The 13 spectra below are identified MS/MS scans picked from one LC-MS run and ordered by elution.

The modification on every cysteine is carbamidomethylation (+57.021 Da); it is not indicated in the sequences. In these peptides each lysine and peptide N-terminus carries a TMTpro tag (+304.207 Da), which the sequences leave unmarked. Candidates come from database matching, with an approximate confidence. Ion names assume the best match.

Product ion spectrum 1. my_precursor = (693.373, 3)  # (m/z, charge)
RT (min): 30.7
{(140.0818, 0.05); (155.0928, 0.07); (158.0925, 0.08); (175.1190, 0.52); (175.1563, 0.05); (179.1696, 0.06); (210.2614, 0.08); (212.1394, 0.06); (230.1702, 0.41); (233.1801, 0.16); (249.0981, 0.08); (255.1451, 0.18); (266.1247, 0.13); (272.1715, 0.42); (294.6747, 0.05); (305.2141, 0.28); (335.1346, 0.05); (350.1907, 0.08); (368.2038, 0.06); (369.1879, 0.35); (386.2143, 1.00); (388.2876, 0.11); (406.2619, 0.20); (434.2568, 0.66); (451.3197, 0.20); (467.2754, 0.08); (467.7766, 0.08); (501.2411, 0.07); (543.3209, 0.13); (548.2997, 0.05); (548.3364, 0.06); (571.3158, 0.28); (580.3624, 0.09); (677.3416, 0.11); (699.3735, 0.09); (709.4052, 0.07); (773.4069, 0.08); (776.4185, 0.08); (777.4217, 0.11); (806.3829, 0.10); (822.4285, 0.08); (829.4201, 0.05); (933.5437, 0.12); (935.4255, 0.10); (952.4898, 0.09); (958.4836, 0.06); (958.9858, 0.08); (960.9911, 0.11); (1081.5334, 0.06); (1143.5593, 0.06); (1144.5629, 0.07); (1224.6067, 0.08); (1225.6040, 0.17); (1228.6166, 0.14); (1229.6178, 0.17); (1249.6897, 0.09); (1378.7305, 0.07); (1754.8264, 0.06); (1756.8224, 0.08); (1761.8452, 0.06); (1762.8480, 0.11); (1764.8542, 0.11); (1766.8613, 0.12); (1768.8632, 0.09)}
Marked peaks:
mz,ion
175.12,y1
272.17,y2
386.21,y3
501.24,y4
933.54,y5
467.28,y5++
434.26,b1
571.32,b2
699.37,b3
350.19,b3++
1143.56,b7
158.09,y1-NH3
255.15,y2-NH3
368.20,y3-H2O
369.19,y3-NH3
406.26,a1
543.32,a2
266.12,internal HQ
548.34,internal DK
305.21,intact tag
467.78,y5++ 13C
1144.56,b7 13C
Best hit: EHQESLDKDNPR as its M+2 isotope - firm, 99%
Share of listed intensity explained: 55% | Bonds covered: 8 of 11 | Protein match: Cytochrome P450 2C11 (Cyp2c11, P08683) | Residues: 250-261 | Taxon: Rattus norvegicus | Observed mass: 2077.097 Da (M+2 peak)

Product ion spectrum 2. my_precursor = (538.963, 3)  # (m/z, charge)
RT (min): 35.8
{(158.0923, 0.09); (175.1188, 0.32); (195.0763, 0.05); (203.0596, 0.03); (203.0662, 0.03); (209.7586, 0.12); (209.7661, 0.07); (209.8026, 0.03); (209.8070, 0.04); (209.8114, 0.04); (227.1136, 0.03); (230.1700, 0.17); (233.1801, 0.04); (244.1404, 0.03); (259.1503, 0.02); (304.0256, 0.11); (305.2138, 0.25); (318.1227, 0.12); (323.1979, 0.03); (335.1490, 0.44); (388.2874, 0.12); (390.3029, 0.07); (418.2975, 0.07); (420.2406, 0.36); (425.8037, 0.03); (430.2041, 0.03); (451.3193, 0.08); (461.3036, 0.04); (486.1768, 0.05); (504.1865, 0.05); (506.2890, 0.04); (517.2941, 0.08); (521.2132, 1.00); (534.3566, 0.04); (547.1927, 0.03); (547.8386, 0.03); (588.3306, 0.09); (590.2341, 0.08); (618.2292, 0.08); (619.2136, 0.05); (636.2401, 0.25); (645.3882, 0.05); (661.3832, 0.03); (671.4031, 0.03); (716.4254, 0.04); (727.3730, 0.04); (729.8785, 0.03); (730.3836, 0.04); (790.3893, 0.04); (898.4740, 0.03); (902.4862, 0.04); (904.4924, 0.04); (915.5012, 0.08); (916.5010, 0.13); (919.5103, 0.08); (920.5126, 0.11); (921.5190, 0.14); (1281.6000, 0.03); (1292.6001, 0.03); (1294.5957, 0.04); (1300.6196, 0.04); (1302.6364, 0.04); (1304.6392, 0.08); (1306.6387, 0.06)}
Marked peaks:
mz,ion
175.12,y1
335.15,y2
521.21,y4
636.24,y5
418.30,b1
425.80,b2++
547.84,b4++
158.09,y1-NH3
318.12,y2-NH3
504.19,y4-NH3
618.23,y5-H2O
619.21,y5-NH3
390.30,a1
305.21,intact tag
Best hit: IKEN[Deamidated]GECR - firm, 99%
Share of listed intensity explained: 47% | Bonds covered: 6 of 7 | Observed mass: 1613.867 Da

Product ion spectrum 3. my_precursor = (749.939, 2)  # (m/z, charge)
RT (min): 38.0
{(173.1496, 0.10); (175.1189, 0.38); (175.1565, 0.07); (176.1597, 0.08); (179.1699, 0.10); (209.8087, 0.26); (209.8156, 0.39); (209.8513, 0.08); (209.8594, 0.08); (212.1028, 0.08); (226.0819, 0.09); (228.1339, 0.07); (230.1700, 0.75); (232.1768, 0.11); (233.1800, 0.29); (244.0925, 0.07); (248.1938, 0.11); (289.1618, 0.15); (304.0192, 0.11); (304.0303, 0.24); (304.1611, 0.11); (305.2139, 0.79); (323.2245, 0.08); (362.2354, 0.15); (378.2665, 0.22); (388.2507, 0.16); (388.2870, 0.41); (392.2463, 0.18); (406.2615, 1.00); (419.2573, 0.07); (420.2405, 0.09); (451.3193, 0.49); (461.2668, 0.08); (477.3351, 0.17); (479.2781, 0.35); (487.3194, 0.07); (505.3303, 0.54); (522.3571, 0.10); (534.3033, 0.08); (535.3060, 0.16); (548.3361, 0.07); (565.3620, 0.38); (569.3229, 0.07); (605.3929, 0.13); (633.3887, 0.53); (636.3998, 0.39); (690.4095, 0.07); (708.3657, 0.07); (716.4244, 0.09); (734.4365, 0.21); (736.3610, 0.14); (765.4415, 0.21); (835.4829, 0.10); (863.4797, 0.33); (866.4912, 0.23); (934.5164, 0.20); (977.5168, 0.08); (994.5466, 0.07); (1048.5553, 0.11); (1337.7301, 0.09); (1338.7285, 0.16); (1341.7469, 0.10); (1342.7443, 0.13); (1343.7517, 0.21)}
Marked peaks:
mz,ion
451.32,y1
565.36,y2
636.40,y3
765.44,y4
866.49,y5
994.55,y6
406.26,b1
505.33,b2
633.39,b3
734.44,b4
863.48,b5
934.52,b6
1048.56,b7
548.34,y2-NH3
977.52,y6-NH3
487.32,b2-H2O
716.42,b4-H2O
378.27,a1
477.34,a2
605.39,a3
835.48,a5
228.13,internal VQ
305.21,intact tag
Best hit: TVQTEANK - firm, 99%
Share of listed intensity explained: 50% | Bonds covered: 7 of 7 | Protein match: Fibrinogen beta chain (Fgb, P14480) | Residues: 348-355 | Taxon: Rattus norvegicus | Observed mass: 1497.863 Da | Cleavage: one end was not made by the enzyme

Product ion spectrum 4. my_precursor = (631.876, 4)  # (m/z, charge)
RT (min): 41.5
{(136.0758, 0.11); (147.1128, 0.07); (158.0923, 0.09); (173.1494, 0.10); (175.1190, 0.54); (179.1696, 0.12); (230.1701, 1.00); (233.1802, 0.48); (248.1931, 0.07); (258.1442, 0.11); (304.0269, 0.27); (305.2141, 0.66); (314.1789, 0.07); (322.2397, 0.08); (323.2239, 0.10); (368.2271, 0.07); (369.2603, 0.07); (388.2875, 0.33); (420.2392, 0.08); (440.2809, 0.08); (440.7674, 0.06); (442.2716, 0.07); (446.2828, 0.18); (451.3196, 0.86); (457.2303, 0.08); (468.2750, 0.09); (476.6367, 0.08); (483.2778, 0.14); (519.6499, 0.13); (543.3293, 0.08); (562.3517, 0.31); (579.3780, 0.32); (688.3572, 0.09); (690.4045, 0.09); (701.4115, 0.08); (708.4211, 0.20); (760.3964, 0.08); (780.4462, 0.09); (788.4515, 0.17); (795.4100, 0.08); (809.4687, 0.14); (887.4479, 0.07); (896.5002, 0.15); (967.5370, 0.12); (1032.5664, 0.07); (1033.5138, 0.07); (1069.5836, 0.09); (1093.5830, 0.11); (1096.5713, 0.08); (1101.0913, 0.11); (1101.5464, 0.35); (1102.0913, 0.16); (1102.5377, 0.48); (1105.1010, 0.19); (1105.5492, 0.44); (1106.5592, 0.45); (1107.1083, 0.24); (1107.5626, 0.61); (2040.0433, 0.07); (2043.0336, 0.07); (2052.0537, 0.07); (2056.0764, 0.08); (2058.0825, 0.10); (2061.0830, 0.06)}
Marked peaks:
mz,ion
451.32,y1
579.38,y2
708.42,y3
809.47,y4
896.50,y5
967.54,y6
1096.57,y7
369.26,b1++
476.64,b4+++
519.65,b5+++
543.33,b6+++
562.35,y2-NH3
690.40,y3-H2O
305.21,intact tag
Best hit: KEKEEASTEQK as its M+1 isotope - firm, 99%
Share of listed intensity explained: 27% | Bonds covered: 8 of 10 | Observed mass: 2523.475 Da (M+1 peak)

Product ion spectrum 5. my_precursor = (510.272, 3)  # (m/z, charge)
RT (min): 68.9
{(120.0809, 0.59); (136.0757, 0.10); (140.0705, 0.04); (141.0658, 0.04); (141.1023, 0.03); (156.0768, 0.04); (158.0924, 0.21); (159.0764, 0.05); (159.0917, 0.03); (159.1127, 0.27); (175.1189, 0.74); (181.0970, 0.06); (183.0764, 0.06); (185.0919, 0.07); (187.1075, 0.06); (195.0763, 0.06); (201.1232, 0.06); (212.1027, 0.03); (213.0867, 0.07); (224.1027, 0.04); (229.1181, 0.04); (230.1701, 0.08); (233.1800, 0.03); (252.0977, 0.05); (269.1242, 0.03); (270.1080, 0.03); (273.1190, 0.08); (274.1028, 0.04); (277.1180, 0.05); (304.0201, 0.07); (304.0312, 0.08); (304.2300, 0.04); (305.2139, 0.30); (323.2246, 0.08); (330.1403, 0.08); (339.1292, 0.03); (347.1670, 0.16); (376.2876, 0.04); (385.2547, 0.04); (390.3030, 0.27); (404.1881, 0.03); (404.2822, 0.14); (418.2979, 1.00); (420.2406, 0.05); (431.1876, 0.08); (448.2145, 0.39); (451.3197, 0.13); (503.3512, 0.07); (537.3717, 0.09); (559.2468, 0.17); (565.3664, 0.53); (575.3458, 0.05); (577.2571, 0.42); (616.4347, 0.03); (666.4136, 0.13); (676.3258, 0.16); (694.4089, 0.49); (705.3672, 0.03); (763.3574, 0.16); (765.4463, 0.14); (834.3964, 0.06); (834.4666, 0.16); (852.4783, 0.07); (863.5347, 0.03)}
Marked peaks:
mz,ion
175.12,y1
347.17,y3
448.21,y4
577.26,y5
676.33,y6
763.36,y7
834.40,y8
418.30,b1
565.37,b2
694.41,b3
765.45,b4
852.48,b5
158.09,y1-NH3
273.12,y2-NH3
330.14,y3-NH3
431.19,y4-NH3
559.25,y5-H2O
834.47,b5-H2O
390.30,a1
537.37,a2
666.41,a3
141.07,internal AS-H2O
159.08,internal AS
159.11,internal SV-CO
187.11,internal SV
201.12,internal VE-CO
229.12,internal VE
274.10,internal TGD
277.12,internal FE
120.08,Imm-F
305.21,intact tag
Best hit: LFEASVETGDR as its M+1 isotope - firm, 99%
Share of listed intensity explained: 80% | Bonds covered: 9 of 10 | Protein match: Cytosol aminopeptidase (Lap3, Q68FS4) | Residues: 418-428 | Taxon: Rattus norvegicus | Observed mass: 1527.794 Da (M+1 peak)

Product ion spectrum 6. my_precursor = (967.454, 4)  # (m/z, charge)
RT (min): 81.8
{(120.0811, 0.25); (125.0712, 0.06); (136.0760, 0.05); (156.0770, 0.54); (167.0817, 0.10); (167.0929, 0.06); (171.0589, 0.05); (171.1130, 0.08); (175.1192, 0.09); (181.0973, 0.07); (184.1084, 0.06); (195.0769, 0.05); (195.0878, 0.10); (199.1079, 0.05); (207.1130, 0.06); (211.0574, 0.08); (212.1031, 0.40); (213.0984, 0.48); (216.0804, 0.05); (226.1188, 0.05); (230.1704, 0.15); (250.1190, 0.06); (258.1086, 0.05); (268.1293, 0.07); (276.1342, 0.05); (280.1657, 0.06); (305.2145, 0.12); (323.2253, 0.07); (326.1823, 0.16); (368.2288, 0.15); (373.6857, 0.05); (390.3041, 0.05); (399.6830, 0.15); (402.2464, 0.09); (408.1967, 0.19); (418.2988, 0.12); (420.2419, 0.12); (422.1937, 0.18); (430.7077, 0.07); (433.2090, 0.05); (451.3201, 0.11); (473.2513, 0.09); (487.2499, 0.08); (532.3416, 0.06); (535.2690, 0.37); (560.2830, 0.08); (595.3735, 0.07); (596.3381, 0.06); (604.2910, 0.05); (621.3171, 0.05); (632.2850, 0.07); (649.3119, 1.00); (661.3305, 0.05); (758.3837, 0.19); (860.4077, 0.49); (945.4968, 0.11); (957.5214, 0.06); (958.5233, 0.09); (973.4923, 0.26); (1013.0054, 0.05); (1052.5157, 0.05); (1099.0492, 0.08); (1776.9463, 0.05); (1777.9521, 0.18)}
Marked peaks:
mz,ion
156.08,y1
213.10,y2
326.18,y3
473.25,y4
560.28,y5
661.33,y6
758.38,y7
420.24,b1
535.27,b2
649.31,b3
860.41,b5
973.49,b6
1013.01,b15++
195.09,y2-H2O
632.29,b3-NH3
621.32,a3
945.50,a6
171.11,internal LG
181.10,internal PT-H2O
184.11,internal NP-CO
199.11,internal PT
212.10,internal NP
258.11,internal QE
276.13,internal FQ
433.21,internal PTSF
120.08,Imm-F
305.21,intact tag
Best hit: DDNPNLPPFQRPEAEAM[Oxidation]CTSFQENPTSFLGH - good, 90%
Share of listed intensity explained: 64% | Bonds covered: 13 of 30 | Protein match: Albumin (Alb, P02770) | Residues: 131-161 | Taxon: Rattus norvegicus | Observed mass: 3865.787 Da | Cleavage: one end was not made by the enzyme

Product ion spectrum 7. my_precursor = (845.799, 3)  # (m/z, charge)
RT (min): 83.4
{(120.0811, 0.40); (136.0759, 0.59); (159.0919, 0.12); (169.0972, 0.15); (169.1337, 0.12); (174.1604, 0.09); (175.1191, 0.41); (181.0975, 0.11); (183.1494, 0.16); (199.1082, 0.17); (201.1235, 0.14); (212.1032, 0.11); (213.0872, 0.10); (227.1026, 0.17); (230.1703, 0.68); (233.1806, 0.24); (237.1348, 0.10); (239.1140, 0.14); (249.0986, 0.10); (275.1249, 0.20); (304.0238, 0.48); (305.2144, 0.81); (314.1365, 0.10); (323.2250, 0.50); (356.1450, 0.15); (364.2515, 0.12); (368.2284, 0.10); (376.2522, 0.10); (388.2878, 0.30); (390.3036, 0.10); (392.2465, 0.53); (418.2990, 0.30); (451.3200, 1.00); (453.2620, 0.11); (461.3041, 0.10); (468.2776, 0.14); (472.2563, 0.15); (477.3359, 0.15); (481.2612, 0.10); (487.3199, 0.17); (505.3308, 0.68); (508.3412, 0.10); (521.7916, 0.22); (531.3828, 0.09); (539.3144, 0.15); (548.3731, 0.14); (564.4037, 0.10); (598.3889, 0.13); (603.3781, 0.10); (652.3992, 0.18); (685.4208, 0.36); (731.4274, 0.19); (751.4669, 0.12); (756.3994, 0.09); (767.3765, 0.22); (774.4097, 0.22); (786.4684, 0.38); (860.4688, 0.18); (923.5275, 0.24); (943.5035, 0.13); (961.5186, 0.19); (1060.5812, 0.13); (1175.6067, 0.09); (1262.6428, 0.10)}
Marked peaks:
mz,ion
451.32,y1
598.39,y2
685.42,y3
786.47,y4
923.53,y5
392.25,b1
505.33,b2
731.43,b4
860.47,b5
961.52,b6
1060.58,b7
1175.61,b8
1262.64,b9
453.26,y5-H2O++
521.79,y6-H2O++
487.32,b2-H2O
943.50,b6-H2O
364.25,a1
477.34,a2
356.15,internal PEE
120.08,Imm-F
305.21,intact tag
Best hit: SLPEETVDSIVHHTSFK as its M+1 isotope - firm, 99%
Share of listed intensity explained: 45% | Bonds covered: 13 of 16 | Protein match: Sulfotransferase 1A1 (Sult1a1, P17988) | Residues: 210-226 | Taxon: Rattus norvegicus | Observed mass: 2534.375 Da (M+1 peak)

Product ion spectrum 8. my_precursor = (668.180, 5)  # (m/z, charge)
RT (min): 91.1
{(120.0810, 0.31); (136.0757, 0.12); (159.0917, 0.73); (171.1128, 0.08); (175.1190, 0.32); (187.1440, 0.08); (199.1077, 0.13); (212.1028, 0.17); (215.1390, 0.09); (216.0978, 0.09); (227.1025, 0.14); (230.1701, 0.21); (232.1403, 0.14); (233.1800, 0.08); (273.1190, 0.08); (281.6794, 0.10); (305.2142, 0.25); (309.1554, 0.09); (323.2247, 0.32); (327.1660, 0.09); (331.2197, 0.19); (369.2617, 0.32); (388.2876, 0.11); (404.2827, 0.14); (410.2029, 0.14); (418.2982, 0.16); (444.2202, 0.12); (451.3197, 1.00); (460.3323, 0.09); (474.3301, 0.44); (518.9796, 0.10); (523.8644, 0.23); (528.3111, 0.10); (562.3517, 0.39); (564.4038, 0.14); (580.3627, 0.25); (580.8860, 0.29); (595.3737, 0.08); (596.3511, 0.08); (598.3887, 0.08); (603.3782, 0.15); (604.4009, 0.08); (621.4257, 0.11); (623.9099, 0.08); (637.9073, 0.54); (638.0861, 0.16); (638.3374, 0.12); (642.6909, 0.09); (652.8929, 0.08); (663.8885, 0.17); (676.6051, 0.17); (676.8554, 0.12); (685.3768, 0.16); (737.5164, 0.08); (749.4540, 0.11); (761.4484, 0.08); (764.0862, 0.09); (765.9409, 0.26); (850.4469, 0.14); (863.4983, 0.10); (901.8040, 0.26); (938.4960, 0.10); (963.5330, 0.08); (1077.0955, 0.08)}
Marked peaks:
mz,ion
175.12,y1
331.22,y2
596.35,y10++
652.89,y11++
765.94,y13++
938.50,y16++
737.52,b1
369.26,b1++
474.33,b3++
523.86,b4++
580.89,b5++
637.91,b6++
159.09,Imm-W
305.21,intact tag
Best hit: KPLVNNWACNPELTLIAHLPDRR as its M+1 isotope - firm, 99%
Share of listed intensity explained: 34% | Bonds covered: 11 of 22 | Protein match: Phosphoenolpyruvate carboxykinase, cytosolic [GTP] (Pck1, P07379) | Residues: 204-226 | Taxon: Rattus norvegicus | Observed mass: 3335.864 Da (M+1 peak)

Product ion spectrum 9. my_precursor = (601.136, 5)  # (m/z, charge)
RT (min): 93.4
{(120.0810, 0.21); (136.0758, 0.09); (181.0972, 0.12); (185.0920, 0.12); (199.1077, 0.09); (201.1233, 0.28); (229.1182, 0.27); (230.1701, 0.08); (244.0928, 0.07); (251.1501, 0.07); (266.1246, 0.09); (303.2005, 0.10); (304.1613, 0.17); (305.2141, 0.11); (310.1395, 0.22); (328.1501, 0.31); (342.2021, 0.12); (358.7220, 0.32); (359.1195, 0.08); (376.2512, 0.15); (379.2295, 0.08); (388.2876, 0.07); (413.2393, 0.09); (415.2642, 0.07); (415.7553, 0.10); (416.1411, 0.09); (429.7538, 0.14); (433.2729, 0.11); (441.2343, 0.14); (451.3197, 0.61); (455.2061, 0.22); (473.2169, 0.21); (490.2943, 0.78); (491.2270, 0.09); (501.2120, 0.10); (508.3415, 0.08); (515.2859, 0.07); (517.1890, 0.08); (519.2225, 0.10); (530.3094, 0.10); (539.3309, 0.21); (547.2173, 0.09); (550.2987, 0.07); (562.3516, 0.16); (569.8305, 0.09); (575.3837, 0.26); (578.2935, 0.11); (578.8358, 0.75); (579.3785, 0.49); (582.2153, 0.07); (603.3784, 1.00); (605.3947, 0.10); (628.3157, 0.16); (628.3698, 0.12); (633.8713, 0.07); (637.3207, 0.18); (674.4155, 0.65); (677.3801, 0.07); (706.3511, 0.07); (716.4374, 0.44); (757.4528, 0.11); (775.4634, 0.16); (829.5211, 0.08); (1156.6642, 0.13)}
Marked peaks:
mz,ion
451.32,y1
579.38,y2
716.44,y3
358.72,y3++
829.52,y4
415.26,y4++
530.31,y6++
1156.66,y7
578.84,y7++
628.37,y8++
376.25,b1
433.27,b2
490.29,b3
603.38,b4
674.42,b5
775.46,b6
562.35,y2-NH3
569.83,y7-H2O++
757.45,b6-H2O
575.38,a4
181.10,internal PT-H2O
199.11,internal PT
201.12,internal DI-CO
229.12,internal DI
244.09,internal NE
251.15,internal IH
266.12,internal HQ
310.14,internal PTE-H2O
328.15,internal PTE
342.20,internal DIL
359.12,internal NED
416.14,internal GNED
441.23,internal PTEI
578.29,internal PTEIH
706.35,internal PTEIHQ
305.21,intact tag
Best hit: AGGLATTGNEDILDIVPTEIHQK as its M+1 isotope - firm, 98%
Share of listed intensity explained: 73% | Bonds covered: 13 of 22 | Protein match: Fructose-1,6-bisphosphatase 1 (Fbp1, P19112) | Residues: 292-314 | Taxon: Rattus norvegicus | Observed mass: 3000.644 Da (M+1 peak)

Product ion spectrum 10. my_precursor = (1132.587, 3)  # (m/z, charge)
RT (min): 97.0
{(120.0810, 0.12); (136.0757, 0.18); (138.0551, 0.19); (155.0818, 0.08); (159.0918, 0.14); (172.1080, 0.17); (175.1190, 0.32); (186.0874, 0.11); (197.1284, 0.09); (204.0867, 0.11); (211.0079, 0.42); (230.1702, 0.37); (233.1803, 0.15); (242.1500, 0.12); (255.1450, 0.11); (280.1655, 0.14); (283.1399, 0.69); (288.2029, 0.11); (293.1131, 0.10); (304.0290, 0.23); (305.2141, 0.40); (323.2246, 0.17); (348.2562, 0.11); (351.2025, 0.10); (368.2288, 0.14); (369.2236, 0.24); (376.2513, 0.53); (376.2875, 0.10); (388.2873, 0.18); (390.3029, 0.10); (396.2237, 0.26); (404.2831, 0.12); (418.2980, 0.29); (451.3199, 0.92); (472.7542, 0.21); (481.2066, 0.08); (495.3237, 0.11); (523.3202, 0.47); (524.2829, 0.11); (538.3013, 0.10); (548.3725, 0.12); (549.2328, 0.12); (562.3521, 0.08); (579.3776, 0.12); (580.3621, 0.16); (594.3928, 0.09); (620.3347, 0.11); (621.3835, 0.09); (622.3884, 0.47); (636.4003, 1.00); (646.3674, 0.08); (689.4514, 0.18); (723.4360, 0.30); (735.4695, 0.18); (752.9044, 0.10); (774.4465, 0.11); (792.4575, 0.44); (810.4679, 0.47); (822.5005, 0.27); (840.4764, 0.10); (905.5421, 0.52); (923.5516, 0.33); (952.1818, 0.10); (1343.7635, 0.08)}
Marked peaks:
mz,ion
451.32,y1
579.38,y2
636.40,y3
735.47,y4
822.50,y5
376.25,b1
523.32,b2
622.39,b3
723.44,b4
810.47,b5
923.55,b6
562.35,y2-NH3
792.46,b5-H2O
905.54,b6-H2O
348.26,a1
495.32,a2
594.39,a3
155.08,internal PG
186.09,internal GQ
242.15,internal QL
283.14,internal PGQ
293.11,internal YE
396.22,internal LPGQ
524.28,internal PGQLQ
120.08,Imm-F
136.08,Imm-Y
305.21,intact tag
Best hit: AFVTSLPGQLQYECSGQGDDLSVGQK as its M+3 isotope - good, 90%
Share of listed intensity explained: 60% | Bonds covered: 11 of 25 | Protein match: ATP-binding cassette sub-family C member 6 (Abcc6, O88269) | Residues: 1381-1406 | Taxon: Rattus norvegicus | Observed mass: 3394.739 Da (M+3 peak)

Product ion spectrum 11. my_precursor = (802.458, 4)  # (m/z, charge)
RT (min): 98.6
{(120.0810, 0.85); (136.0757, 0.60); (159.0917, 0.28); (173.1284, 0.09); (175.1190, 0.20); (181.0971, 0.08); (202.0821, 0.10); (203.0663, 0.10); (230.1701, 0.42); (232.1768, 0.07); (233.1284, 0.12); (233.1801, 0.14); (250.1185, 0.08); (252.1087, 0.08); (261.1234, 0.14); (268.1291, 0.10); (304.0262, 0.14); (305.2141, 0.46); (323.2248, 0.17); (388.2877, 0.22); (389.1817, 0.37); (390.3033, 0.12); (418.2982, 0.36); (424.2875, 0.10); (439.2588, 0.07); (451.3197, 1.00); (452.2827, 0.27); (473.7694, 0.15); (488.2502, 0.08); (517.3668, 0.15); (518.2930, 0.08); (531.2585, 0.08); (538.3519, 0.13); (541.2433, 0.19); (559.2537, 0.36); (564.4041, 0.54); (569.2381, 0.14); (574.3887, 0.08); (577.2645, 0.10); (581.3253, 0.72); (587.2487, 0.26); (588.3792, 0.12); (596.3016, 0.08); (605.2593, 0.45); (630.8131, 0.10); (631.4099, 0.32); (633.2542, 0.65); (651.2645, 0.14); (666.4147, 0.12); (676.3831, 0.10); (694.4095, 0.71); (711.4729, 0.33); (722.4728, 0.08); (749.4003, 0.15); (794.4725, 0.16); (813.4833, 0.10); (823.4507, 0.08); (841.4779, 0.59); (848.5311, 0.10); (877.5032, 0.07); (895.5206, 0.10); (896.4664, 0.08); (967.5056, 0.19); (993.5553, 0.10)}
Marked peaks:
mz,ion
451.32,y1
564.40,y2
711.47,y3
848.53,y4
452.28,b1
581.33,b2
694.41,b3
841.48,b4
424.29,a1
666.41,a3
813.48,a4
120.08,Imm-F
305.21,intact tag
Best hit: FEIFPTSISKDELQNHFIK as its M+1 isotope - good, 90%
Share of listed intensity explained: 40% | Bonds covered: 8 of 18 | Protein match: UDP-glucuronosyltransferase (LOC134478834, A0ABK0L4Q8) | Residues: 77-95 | Taxon: Rattus norvegicus | Observed mass: 3205.803 Da (M+1 peak)

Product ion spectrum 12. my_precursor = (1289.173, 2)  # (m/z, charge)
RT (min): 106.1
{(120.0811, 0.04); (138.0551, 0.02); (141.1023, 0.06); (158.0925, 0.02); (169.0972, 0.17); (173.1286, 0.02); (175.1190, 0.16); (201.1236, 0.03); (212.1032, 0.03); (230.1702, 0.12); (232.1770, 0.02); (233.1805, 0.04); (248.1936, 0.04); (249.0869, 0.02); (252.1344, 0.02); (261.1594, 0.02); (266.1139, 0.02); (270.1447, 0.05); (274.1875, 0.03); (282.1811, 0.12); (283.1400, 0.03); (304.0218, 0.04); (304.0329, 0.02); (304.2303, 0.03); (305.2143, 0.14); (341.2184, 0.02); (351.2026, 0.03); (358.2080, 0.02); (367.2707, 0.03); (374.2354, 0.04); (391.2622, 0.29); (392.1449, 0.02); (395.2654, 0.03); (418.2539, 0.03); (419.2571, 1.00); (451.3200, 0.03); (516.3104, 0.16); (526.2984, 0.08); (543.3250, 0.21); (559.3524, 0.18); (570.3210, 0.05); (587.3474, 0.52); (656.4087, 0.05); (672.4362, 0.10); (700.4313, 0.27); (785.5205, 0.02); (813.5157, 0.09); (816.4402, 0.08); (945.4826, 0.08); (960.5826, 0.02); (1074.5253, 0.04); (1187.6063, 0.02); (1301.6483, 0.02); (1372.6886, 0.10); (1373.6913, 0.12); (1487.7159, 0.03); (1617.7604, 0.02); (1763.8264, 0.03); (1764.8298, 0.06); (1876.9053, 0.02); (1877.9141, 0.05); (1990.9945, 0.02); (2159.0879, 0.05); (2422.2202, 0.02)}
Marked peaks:
mz,ion
175.12,y1
274.19,y2
543.33,y5
656.41,y6
816.44,y7
945.48,y8
1074.53,y9
1187.61,y10
1301.65,y11
1372.69,y12
1487.72,y13
1763.83,y15
1876.91,y16
419.26,b1
516.31,b2
587.35,b3
700.43,b4
813.52,b5
960.58,b6
158.09,y1-NH3
358.21,y3-NH3
526.30,y5-NH3
570.32,b3-NH3
391.26,a1
559.35,a3
672.44,a4
785.52,a5
141.10,internal PA-CO
169.10,internal PA
173.13,internal TV-CO
201.12,internal TV
252.13,internal PAT-H2O
261.16,internal IF
270.14,internal PAT
282.18,internal PAI
392.14,internal FED
395.27,internal PAII
120.08,Imm-F
305.21,intact tag
1373.69,y12 13C
1764.83,y15 13C
1877.91,y16 13C
Best hit: NPAIIFEDANLEECIPATVR as its M+1 isotope - firm, 99%
Share of listed intensity explained: 87% | Bonds covered: 17 of 19 | Observed mass: 2576.331 Da (M+1 peak)

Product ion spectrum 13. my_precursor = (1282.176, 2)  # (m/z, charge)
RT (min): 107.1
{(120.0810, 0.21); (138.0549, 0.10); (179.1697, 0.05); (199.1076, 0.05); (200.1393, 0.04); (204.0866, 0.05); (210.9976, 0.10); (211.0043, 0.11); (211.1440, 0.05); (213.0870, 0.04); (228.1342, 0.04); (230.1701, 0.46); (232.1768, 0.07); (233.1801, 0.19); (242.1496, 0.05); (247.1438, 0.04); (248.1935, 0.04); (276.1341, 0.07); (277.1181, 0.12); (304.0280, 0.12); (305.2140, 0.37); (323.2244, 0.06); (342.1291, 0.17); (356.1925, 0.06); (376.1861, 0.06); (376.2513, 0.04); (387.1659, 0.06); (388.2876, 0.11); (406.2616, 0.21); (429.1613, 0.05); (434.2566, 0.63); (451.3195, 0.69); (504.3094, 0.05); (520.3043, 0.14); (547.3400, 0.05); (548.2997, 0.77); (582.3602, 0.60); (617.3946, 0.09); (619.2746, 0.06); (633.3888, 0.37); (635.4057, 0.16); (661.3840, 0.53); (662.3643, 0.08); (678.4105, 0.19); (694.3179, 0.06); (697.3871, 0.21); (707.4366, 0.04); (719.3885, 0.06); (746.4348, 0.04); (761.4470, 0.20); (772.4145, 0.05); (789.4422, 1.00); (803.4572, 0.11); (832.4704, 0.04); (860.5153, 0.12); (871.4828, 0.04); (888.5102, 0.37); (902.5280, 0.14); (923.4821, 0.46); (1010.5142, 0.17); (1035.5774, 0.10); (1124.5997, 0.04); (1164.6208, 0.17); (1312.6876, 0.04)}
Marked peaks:
mz,ion
451.32,y1
582.36,y2
697.39,y3
923.48,y5
1010.51,y6
434.26,b1
548.30,b2
661.38,b3
789.44,b4
888.51,b5
1035.58,b6
1164.62,b7
772.41,b4-NH3
871.48,b5-NH3
406.26,a1
520.30,a2
633.39,a3
761.45,a4
860.52,a5
200.14,internal NL-CO
228.13,internal NL
242.15,internal LQ
247.14,internal VF
276.13,internal FQ
277.12,internal FE
342.13,internal PED
356.19,internal NLQ
376.19,internal VFE
429.16,internal SPED
120.08,Imm-F
305.21,intact tag
Best hit: ENLQVFEFQLSPEDMK as its M+1 isotope - firm, 99%
Share of listed intensity explained: 73% | Bonds covered: 12 of 15 | Observed mass: 2562.337 Da (M+1 peak)

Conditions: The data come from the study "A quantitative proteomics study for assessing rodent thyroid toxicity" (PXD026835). Organism: Rattus norvegicus. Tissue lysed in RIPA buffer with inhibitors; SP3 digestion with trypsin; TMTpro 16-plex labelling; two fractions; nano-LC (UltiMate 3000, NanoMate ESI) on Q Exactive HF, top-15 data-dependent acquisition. The sample: strain: Wistar (RjHan:WI), male; material: liver; fraction: 2. The sample was digested using trypsin. The mass spectrometer used was Q Exactive HF, with HCD as the fragmentation method.